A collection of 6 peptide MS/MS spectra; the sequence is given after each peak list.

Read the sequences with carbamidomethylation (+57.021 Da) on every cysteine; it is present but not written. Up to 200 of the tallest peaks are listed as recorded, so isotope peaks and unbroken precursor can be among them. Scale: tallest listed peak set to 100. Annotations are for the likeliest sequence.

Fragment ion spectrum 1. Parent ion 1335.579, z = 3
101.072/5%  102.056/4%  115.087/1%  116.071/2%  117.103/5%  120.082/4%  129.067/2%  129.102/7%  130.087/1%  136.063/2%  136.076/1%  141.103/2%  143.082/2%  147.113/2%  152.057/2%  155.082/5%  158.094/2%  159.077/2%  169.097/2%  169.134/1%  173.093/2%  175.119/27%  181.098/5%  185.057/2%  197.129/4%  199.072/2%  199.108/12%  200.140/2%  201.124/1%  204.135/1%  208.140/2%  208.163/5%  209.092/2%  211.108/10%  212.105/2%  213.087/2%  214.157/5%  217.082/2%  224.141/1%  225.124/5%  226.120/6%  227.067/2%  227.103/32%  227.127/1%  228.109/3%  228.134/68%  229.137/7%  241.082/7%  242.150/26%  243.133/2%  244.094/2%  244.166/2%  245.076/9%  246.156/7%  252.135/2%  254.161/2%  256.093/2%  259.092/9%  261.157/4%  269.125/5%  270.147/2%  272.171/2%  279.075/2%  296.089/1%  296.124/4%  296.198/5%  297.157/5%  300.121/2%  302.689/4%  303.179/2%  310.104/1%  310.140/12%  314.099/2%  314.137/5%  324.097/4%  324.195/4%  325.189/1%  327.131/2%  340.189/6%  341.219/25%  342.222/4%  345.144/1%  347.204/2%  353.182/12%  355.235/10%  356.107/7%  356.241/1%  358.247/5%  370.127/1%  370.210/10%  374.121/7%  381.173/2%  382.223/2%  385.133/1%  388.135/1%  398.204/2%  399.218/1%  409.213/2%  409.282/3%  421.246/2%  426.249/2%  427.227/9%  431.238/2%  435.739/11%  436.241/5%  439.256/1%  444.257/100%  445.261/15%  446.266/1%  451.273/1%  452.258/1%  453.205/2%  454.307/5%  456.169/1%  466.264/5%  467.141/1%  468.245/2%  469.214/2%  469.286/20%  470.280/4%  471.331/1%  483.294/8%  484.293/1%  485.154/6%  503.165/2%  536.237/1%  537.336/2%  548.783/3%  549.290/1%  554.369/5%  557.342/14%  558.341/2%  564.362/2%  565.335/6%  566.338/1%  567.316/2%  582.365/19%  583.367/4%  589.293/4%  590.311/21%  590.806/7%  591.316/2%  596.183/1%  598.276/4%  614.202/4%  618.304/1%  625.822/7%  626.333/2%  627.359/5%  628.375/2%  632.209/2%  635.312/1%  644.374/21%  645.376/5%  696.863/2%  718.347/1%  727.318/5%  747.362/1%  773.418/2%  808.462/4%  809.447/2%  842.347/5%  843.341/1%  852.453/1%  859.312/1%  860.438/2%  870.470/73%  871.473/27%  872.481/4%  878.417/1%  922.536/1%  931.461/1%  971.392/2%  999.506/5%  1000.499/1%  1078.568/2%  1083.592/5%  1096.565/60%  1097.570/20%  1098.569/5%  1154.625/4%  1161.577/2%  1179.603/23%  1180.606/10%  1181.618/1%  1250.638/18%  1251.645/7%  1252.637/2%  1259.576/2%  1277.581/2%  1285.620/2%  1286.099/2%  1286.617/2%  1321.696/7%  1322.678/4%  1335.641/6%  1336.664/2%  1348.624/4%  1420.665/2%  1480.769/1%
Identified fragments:
y1 175.119
y2 246.156
y3 347.204
y4 444.257
y5 557.342
y6 644.374
y7 773.418
y8 870.470
y8²⁺ 435.739
y9 999.506
y10 1096.565
y10²⁺ 548.783
y11 1277.581
y12 1348.624
b2 228.134
b3 341.219
b5 582.365
b7 808.462
y1-NH3 158.094
y4-H2O 426.249
y4-NH3 427.227
y8-H2O 852.453
y11-H3PO4 1179.603
y11-H2O 1259.576
y11-H3PO4²⁺ 590.311
y12-H3PO4 1250.638
y12-H3PO4²⁺ 625.822
y14-H3PO4²⁺ 696.863
b2-NH3 211.108
b3-NH3 324.195
b4-H2O 451.273
b5-NH3 565.335
a2 200.140
a5 554.369
internal-AA-CO 115.087
internal-AA 143.082
internal-TA-H2O 155.082
internal-SA 159.077
internal-TA 173.093
internal-PT-H2O 181.098
internal-ES-H2O 199.072
internal-PT 199.108
internal-SL 201.124
internal-PE-H2O 209.092
internal-QI-CO 214.157
internal-ES 217.082
internal-EL-H2O 225.124
internal-ED-H2O 227.067
internal-PE 227.103
internal-EE-H2O 241.082
internal-QI 242.150
internal-EL 243.133
internal-ED 245.076
internal-PTA-H2O 252.135
internal-EE 259.092
internal-PTA 270.147
internal-T(+79.97)P 279.075
internal-PES-H2O 296.124
internal-PES 314.137
internal-AAT(+79.97) 324.097
internal-LPE 340.189
internal-DSAA 345.144
internal-IQL 355.235
internal-EED-H2O 356.107
internal-EEE-H2O 370.127
internal-QIQ 370.210
internal-EED 374.121
internal-EEE 388.135
internal-QLPE 468.245
internal-QIQL 483.294
internal-EEED 503.165
internal-PELEE 598.276
internal-PELEEE 727.318
imm(Q) 101.072
imm(E) 102.056
internal-PE M+1 228.109
b2 M+1 229.137
b3 M+1 342.222
internal-IQL M+1 356.241
y8²⁺ M+1 436.241
y4 M+1 445.261
y4 M+2 446.266
internal-QIQL M+1 484.293
y10²⁺ M+1 549.290
y5 M+1 558.341
b5-NH3 M+1 566.338
b5 M+1 583.367
y6 M+1 645.376
y8 M+1 871.473
y8 M+2 872.481
y10 M+1 1097.570
y10 M+2 1098.569
y11-H3PO4 M+1 1180.606
y11-H3PO4 M+2 1181.618
y12-H3PO4 M+1 1251.645
Proposed peptide: VQIQLPELEEEDEEEEDEEDSAAAT(+79.97)PEPESLPTAR
Match probability: 99%
Runners-up: none in contention
Chemical formula: C163H255N40O75P; Protein match: DDT domain-containing protein (crf4-2, Q7RXP4); Position in protein: 473-507

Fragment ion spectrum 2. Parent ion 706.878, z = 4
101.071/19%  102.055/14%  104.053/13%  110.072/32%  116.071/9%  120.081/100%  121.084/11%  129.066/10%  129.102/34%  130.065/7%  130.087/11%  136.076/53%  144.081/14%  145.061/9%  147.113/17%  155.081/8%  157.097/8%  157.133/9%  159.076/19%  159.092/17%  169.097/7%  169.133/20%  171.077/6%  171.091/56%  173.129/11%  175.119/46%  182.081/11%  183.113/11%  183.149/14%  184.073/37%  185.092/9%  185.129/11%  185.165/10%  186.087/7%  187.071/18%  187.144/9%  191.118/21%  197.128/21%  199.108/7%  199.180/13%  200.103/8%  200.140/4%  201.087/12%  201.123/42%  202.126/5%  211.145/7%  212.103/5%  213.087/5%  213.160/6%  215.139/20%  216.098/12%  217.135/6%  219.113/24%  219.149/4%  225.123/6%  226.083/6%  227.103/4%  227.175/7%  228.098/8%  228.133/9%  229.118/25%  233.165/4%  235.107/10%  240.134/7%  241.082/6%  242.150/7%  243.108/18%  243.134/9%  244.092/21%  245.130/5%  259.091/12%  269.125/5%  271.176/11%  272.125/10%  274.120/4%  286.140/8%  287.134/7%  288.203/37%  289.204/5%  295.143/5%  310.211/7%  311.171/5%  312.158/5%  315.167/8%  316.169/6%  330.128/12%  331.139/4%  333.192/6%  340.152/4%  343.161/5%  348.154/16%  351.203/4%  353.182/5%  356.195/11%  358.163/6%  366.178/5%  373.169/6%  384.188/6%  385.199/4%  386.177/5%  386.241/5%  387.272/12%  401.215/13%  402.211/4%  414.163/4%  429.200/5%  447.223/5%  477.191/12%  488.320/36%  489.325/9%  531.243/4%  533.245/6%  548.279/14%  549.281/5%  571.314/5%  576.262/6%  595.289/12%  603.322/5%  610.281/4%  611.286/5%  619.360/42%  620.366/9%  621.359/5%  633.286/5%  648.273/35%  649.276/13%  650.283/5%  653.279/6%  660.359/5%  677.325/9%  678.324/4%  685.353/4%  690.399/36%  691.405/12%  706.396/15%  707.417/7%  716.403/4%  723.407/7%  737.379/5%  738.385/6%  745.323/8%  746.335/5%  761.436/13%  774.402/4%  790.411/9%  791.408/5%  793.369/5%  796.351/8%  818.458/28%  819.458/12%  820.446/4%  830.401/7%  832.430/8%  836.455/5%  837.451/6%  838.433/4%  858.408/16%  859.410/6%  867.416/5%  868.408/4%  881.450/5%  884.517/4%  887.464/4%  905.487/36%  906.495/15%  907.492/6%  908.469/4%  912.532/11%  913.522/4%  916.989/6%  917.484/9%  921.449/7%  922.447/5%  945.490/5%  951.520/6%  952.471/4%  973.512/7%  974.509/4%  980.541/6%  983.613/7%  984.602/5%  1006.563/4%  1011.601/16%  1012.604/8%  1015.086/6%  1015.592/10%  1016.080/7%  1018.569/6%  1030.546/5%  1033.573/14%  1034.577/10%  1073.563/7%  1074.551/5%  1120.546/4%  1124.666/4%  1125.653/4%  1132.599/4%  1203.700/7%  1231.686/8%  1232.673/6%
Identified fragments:
y1 175.119
y2 288.203
y3 387.272
y4 488.320
y5 619.360
y6 690.399
y7 761.436
y8 818.458
y9 905.487
y10 1018.569
y19²⁺ 1015.086
b2 219.113
b3 348.154
b5 576.262
b6 633.286
b7 796.351
y2-NH3 271.176
y8-NH3²⁺ 401.215
y19-NH3²⁺ 1006.563
b17-H2O²⁺ 951.520
a2 191.118
internal-GAA 200.103
internal-SGA 216.098
internal-AAM 274.120
internal-EVG 286.140
internal-SGAA 287.134
internal-PVL 310.211
internal-AEE 330.128
internal-EEV-H2O 340.152
internal-EEV 358.163
internal-AEEV 429.200
internal-PSYV 447.223
imm(E) 102.055
imm(M) 104.053
imm(F) 120.081
imm(Y) 136.076
imm(F) M+1 121.084
y2 M+1 289.204
y4 M+1 489.325
y5 M+1 620.366
y6 M+1 691.405
y8 M+1 819.458
y9 M+1 906.495
y9 M+2 907.492
y19²⁺ M+1 1015.592
Proposed peptide: FAEEVGYPVLVRPSYVLSGAAMTVIR
Match probability: 99%
Runners-up: none in contention
Chemical formula: C130H206N32O36S; Protein match: Carbamoyl phosphate synthase arginine-specific large chain, mitochondrial (arg-3, Q7SH52); Position in protein: 779-804

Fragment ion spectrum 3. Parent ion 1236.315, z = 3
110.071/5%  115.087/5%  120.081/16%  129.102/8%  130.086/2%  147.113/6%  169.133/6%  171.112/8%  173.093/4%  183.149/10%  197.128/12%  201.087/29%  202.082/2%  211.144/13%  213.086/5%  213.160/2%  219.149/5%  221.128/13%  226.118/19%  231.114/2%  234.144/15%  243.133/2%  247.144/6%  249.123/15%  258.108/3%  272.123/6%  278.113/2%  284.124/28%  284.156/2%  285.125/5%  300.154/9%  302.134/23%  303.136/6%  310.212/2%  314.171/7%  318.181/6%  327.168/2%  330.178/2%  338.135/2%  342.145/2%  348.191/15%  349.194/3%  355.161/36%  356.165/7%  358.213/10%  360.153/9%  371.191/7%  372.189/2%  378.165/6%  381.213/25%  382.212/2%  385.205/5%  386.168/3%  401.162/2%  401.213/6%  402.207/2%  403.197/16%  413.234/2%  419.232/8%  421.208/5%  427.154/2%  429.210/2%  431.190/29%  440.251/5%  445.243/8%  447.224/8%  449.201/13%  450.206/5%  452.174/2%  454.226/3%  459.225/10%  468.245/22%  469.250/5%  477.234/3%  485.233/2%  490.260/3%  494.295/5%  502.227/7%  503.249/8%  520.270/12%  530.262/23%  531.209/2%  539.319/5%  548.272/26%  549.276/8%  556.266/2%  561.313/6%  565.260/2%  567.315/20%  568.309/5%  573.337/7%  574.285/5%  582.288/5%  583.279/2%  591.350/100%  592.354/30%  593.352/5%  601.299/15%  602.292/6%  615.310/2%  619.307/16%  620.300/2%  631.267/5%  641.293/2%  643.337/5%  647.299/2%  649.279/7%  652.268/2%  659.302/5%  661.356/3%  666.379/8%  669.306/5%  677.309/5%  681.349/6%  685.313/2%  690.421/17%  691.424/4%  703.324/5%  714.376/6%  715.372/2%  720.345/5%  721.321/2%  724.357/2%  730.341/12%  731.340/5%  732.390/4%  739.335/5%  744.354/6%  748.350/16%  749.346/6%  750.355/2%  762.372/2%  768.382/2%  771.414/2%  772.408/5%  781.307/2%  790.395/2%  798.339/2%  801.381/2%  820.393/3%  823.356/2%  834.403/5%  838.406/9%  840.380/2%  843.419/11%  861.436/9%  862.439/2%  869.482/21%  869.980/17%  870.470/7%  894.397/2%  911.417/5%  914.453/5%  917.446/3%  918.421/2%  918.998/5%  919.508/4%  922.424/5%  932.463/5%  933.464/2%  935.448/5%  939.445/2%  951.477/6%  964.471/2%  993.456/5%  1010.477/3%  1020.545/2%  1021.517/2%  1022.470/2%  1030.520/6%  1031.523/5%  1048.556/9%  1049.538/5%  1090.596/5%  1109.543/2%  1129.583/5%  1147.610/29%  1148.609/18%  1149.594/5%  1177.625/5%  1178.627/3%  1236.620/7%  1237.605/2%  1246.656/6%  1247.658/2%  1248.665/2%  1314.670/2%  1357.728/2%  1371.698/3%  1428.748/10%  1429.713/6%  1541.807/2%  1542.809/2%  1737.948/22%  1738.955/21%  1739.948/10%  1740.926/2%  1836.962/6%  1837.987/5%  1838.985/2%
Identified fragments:
y1 147.113
y2 234.144
y3 381.213
y4 494.295
y5 591.350
y6 690.421
y10 1090.596
y14 1428.748
y15 1541.807
y15²⁺ 771.414
y17 1737.948
y17²⁺ 869.482
y18²⁺ 918.998
b2 201.087
b3 302.134
b4 449.201
b5 548.272
b6 619.307
b7 748.350
b8 861.436
b9 932.463
y1-H2O 129.102
y1-NH3 130.086
y5-H2O 573.337
b3-H2O 284.124
b4-H2O 431.190
b5-H2O 530.262
b6-H2O 601.299
b7-H2O 730.341
b8-H2O 843.419
b9-H2O 914.453
a2 173.093
a4 421.208
internal-VP-CO 169.133
internal-VA 171.112
internal-PL-CO 183.149
internal-VP 197.128
internal-NS 202.082
internal-PL 211.144
internal-LV 213.160
internal-FV-CO 219.149
internal-TF-CO 221.128
internal-PQ 226.118
internal-TF-H2O 231.114
internal-EI 243.133
internal-FV 247.144
internal-TF 249.123
internal-QE 258.108
internal-VAE 300.154
internal-PVI 310.212
internal-AEI 314.171
internal-FVA 318.181
internal-TFV-H2O 330.178
internal-TFV 348.191
internal-PQE 355.161
internal-PLF 358.213
internal-ETF-H2O 360.153
internal-QEL 371.191
internal-ETF 378.165
internal-AEIA 385.205
internal-PLFS 445.243
internal-FVAE 447.224
internal-PQEL 468.245
internal-ETFV 477.234
internal-PVIGGH 561.313
internal-PQELV 567.315
internal-PQELVV 666.379
imm(H) 110.071
imm(F) 120.081
b3-H2O M+1 285.125
b3 M+1 303.136
internal-TFV M+1 349.194
internal-PQE M+1 356.165
b4 M+1 450.206
internal-PQEL M+1 469.250
b5 M+1 549.276
y5 M+1 592.354
y5 M+2 593.352
y6 M+1 691.424
b7-H2O M+1 731.340
b8 M+1 862.439
y17²⁺ M+1 869.980
y18²⁺ M+1 919.508
b9 M+1 933.464
y15 M+1 1542.809
y17 M+1 1738.955
y17 M+2 1739.948
Proposed peptide: AETFVAEIAGNSNPQELVVPVIGGHSGETIVPLFSK
Match probability: 99%
Runners-up: none in contention
Chemical formula: C167H264N42O53; Protein match: Malate dehydrogenase (tca-16, U9WGI5); Position in protein: 155-190

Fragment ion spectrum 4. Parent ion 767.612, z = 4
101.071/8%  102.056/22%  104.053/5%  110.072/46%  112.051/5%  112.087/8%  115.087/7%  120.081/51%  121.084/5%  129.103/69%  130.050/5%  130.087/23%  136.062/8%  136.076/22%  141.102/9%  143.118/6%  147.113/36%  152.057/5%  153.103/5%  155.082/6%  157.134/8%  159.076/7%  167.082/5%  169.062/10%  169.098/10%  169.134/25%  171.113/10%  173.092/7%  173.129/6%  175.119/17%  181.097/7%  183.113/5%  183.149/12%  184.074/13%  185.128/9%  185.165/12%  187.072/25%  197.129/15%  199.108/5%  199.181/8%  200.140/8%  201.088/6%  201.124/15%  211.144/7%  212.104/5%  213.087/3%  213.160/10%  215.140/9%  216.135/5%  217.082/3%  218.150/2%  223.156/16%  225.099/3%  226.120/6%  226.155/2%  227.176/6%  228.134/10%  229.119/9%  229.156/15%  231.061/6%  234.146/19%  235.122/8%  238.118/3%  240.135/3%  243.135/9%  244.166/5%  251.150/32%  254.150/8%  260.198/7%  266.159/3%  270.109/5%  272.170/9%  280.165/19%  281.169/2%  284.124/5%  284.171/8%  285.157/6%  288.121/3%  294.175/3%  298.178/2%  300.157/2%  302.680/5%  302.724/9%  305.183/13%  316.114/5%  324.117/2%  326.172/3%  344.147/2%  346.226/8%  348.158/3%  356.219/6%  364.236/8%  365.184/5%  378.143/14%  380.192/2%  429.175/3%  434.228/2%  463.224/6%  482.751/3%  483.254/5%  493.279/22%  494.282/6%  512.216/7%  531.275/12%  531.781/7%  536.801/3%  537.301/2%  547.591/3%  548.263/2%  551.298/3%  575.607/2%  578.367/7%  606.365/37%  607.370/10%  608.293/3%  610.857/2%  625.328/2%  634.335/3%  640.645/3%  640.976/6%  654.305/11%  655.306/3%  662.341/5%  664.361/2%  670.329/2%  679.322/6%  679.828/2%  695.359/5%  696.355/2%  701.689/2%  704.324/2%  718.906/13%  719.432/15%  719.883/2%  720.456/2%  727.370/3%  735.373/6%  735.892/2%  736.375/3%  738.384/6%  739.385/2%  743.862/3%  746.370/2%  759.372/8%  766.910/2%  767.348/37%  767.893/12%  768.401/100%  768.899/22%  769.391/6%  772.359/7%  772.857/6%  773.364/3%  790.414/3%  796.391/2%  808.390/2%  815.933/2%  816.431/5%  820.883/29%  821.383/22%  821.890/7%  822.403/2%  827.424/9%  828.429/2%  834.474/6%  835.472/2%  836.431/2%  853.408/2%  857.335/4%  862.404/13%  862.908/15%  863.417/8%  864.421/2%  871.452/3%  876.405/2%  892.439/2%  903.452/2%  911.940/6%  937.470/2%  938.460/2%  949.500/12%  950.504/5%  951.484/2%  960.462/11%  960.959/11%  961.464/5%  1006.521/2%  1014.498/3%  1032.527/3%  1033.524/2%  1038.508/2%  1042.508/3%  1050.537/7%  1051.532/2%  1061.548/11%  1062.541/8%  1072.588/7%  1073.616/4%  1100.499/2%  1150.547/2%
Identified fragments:
y1 147.113
y2 234.146
y3 305.183
y4 434.228
y6 654.305
y10 1100.499
y12²⁺ 679.322
y14²⁺ 772.359
y15²⁺ 820.883
y15³⁺ 547.591
b2 251.150
b3 364.236
b4 493.279
b5 606.365
b7 834.474
b8 949.500
b9 1050.537
y1-H2O 129.103
y1-NH3 130.087
y2-H2O 216.135
y12-H2O²⁺ 670.329
y16-H3PO4²⁺ 862.404
y17-H3PO4²⁺ 911.940
y18-H3PO4²⁺ 960.462
b3-H2O 346.226
b9-H2O 1032.527
a2 223.156
a5 578.367
internal-GET-H2O 270.109
internal-TPV-H2O 280.165
internal-PGE 284.124
internal-GET 288.121
internal-TPV 298.178
internal-IDD 344.147
internal-LLE 356.219
internal-PVT(+79.97) 378.143
imm(E) 102.056
imm(H) 110.072
imm(R-NH3) 112.087
imm(Y) 136.076
internal-TPV-H2O M+1 281.169
b4 M+1 494.282
b5 M+1 607.370
y6 M+1 655.306
y12²⁺ M+1 679.828
y14²⁺ M+1 772.857
y14²⁺ M+2 773.364
y15²⁺ M+1 821.383
y15²⁺ M+2 821.890
b7 M+1 835.472
y16-H3PO4²⁺ M+1 862.908
y16-H3PO4²⁺ M+2 863.417
b8 M+1 950.504
y18-H3PO4²⁺ M+1 960.959
y18-H3PO4²⁺ M+2 961.464
b9-H2O M+1 1033.524
b9 M+1 1051.532
Proposed peptide: HLLELIDDTPVT(+79.97)PGETRPAYDGYEASK
Match probability: 99%
Runners-up: none in contention
Chemical formula: C132H204N33O49P; Protein match: Sphingolipid long chain base-responsive protein LSP1 (NCU07495, Q7SG47); Position in protein: 226-252

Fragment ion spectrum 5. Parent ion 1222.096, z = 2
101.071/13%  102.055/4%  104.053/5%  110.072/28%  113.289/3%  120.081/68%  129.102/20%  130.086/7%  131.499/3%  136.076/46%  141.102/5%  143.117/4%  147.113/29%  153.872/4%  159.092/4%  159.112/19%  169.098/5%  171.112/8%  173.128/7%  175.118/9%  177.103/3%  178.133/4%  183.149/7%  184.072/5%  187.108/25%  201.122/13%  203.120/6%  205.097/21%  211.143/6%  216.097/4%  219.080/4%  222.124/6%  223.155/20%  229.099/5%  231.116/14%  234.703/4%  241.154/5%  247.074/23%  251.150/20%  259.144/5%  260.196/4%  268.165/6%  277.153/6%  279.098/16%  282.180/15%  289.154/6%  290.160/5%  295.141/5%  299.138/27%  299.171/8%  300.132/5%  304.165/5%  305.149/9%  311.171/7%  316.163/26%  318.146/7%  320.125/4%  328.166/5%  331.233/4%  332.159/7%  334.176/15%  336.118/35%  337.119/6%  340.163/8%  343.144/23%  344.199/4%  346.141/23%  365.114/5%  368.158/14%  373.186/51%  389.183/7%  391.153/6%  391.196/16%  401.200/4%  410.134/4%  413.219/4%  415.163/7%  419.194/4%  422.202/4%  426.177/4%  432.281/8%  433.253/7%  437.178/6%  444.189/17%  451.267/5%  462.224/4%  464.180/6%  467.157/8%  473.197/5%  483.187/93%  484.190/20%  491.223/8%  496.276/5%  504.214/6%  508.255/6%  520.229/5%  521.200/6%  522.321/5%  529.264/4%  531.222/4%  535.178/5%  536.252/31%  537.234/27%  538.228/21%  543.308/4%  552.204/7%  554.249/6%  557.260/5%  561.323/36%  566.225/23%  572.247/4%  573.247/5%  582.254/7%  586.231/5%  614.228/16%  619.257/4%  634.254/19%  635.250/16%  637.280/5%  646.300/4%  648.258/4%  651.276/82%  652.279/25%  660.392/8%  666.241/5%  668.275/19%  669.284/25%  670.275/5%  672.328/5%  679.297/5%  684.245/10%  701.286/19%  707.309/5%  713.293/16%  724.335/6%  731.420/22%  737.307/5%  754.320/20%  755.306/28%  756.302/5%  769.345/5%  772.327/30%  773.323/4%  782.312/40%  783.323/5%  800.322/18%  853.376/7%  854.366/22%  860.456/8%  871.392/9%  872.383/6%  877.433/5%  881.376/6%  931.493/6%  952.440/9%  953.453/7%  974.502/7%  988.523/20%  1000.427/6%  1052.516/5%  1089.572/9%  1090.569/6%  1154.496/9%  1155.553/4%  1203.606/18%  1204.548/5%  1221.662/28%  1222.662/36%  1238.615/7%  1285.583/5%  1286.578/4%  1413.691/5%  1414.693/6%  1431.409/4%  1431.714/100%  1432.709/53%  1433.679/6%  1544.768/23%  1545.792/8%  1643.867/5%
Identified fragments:
y1 147.113
y2 260.196
y3 331.233
y4 432.281
y5 561.323
y6 660.392
y7 731.420
y8 860.456
y9 931.493
y10 988.523
y11 1089.572
y12 1203.606
y14 1431.714
y15 1544.768
y16 1643.867
b2 187.108
b3 334.176
b4 391.196
b5 554.249
b6 669.284
b7 800.322
y1-H2O 129.102
y1-NH3 130.086
y5-H2O 543.308
y14-H2O 1413.691
y14-NH3 1414.693
b2-H2O 169.098
b3-H2O 316.163
b4-H2O 373.186
b5-H2O 536.252
b6-H2O 651.276
b7-H2O 782.312
b8-H2O 881.376
a2 159.112
a7 772.327
internal-AV-CO 143.117
internal-AV 171.112
internal-FG-CO 177.103
internal-LP-CO 183.149
internal-MV-CO 203.120
internal-FG 205.097
internal-LP 211.143
internal-NT 216.097
internal-DM-CO 219.080
internal-PM 229.099
internal-MV 231.116
internal-DM 247.074
internal-YD 279.098
internal-VFG 304.165
internal-GYD 336.118
internal-PMN 343.144
internal-MVL 344.199
internal-DMV 346.141
internal-FGY 368.158
internal-AVET 401.200
internal-YDM 410.134
internal-PMNT 444.189
internal-GYDM 467.157
internal-FGYD 483.187
internal-PMNTGA 572.247
imm(E) 102.055
imm(M) 104.053
imm(F) 120.081
imm(Y) 136.076
internal-GYD M+1 337.119
internal-FGYD M+1 484.190
b6-H2O M+1 652.279
y11 M+1 1090.569
y14 M+1 1432.709
Proposed peptide: SVFGYDMVLPMNTGAEAVETAIK
Match probability: 99%
Runners-up: none in contention
Chemical formula: C108H171N25O35S2; Protein match: Ornithine aminotransferase (ota, U9W8E1); Position in protein: 121-143

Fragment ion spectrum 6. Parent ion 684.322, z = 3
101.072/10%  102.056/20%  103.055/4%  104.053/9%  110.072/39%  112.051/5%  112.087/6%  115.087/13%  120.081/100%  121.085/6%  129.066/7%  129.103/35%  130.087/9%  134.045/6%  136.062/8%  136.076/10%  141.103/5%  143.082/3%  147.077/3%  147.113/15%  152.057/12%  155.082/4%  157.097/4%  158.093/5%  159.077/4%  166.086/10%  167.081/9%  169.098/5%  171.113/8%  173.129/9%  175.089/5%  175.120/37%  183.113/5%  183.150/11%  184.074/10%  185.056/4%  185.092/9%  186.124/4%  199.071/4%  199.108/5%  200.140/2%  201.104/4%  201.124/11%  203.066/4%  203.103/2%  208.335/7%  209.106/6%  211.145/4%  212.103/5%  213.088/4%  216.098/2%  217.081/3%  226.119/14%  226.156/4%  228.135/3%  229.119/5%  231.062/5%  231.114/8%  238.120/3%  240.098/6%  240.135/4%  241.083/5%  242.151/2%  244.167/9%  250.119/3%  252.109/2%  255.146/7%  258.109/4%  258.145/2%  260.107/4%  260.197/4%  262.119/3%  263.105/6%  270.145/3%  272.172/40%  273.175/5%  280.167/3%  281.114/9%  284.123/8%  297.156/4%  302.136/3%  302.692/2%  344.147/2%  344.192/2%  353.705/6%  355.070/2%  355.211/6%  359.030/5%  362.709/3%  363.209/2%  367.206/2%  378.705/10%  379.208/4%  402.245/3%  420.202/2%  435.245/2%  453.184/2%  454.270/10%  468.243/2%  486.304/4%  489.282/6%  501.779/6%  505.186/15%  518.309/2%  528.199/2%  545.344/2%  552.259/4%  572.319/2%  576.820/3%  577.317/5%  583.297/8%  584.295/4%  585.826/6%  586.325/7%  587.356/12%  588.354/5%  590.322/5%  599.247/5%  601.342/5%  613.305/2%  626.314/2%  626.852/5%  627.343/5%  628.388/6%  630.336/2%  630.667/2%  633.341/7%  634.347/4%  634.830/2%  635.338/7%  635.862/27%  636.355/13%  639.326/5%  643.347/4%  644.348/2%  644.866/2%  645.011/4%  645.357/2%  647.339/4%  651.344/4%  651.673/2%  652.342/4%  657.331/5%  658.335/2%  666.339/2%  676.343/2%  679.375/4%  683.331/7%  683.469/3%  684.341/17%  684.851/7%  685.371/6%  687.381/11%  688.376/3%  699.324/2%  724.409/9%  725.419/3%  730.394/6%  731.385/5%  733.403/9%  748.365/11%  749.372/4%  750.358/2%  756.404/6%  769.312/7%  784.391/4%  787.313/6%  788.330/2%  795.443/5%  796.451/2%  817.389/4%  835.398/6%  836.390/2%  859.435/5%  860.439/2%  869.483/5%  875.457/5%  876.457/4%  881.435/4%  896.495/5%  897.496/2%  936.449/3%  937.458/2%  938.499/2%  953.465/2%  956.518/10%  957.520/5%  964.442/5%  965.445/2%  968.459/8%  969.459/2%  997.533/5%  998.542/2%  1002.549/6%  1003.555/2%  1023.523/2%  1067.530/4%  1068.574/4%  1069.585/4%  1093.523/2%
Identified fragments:
y1 175.120
y4 402.245
y5 489.282
y6 590.322
y7 687.381
y7²⁺ 344.192
b3 260.107
b5 528.199
b6 599.247
b8 787.313
y1-NH3 158.093
y6-H2O 572.319
y8-H3PO4 756.404
y8-H3PO4²⁺ 378.705
y9-H3PO4 869.483
y9-H3PO4²⁺ 435.245
y10-H3PO4 956.518
b8-H2O 769.312
a2 175.089
imm(M) 104.053
imm(H) 110.072
imm(R-NH3) 112.087
y8-H3PO4²⁺ M+1 379.208
y10-H3PO4 M+1 957.520
Proposed peptide: MAGMHASTPISLS(+79.97)PTSGGIR
Match probability: 90%
Runners-up: none in contention
Chemical formula: C82H140N25O30PS2; Protein match: Glucan 1, 4-alpha-glucosidase (NCU01509, F5HD64); Position in protein: 336-355

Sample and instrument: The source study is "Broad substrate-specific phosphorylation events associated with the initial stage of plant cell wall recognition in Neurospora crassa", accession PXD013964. The sample originates from Neurospora crassa. The proteins underwent trypsin digestion. The measurements were made on Q Exactive.